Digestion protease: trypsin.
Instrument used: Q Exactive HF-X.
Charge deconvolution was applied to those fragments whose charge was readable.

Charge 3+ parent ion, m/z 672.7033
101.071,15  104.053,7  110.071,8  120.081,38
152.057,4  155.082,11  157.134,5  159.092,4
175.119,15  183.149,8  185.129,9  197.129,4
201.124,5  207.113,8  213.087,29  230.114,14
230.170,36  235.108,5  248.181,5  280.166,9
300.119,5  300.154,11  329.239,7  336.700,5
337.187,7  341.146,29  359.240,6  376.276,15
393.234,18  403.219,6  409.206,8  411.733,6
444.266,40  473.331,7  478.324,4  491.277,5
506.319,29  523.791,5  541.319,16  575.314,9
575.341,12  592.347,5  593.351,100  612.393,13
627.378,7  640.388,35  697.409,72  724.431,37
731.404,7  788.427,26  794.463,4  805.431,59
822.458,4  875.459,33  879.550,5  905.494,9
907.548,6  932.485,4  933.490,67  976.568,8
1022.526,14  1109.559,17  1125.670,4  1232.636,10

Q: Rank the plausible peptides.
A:
1. [TMT6plex]-VDPVGPLSFSGGVSELAR, 0.99

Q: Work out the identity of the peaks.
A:
120.081 immonium F
175.119 y1
230.170 whole tag
329.239 b1
359.240 y3
444.266 b2
541.319 b3
575.314 y5
612.393 a4
640.388 b4
697.409 b5
731.404 y7
788.427 y8
794.463 b6
875.459 y9
879.550 a7
907.548 b7
976.568 b8-H2O
1022.526 y10
1109.559 y11

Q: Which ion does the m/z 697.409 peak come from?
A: The annotation at m/z 697.409 is b5, which stands for the first 5 residues (VDPVG), charge 1+.

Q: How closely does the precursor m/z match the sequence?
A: Since the calculated m/z is 672.7036, the error works out to -0.5 ppm.